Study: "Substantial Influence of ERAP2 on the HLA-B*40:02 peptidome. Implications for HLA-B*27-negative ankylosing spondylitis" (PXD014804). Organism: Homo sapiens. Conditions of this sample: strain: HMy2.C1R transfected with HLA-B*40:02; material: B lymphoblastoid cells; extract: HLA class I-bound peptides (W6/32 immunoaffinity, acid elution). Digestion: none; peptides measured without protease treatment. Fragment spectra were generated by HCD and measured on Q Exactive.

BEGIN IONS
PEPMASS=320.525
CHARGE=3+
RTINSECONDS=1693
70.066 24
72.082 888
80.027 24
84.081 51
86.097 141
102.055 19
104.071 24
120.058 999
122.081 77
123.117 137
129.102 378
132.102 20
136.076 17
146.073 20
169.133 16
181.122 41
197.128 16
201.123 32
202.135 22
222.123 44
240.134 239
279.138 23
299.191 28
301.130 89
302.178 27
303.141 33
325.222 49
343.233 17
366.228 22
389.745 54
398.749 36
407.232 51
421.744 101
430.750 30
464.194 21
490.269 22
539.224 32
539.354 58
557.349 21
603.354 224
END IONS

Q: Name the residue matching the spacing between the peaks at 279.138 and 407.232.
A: A residue mass of 128.095, that of lysine (K), matches the observed gap of 128.094.

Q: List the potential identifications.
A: VEKPVKM(+15.99)L
Probability correct: 0.99

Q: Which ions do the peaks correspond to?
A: y1 132.102, y2 279.138, y3 407.232, y5 603.354, y5^2 302.178, y6^2 366.228, y7^2 430.750, y3-CH4SO 343.233, y5-CH4SO 539.354, y7-CH4SO^2 398.749, y7-H2O^2 421.744, a2 201.123, p-CH4SO^3 299.191, internal KPV 325.222, imm. P 70.066, imm. V 72.082, imm. K-NH3 84.081, imm. L/I 86.097, imm. E 102.055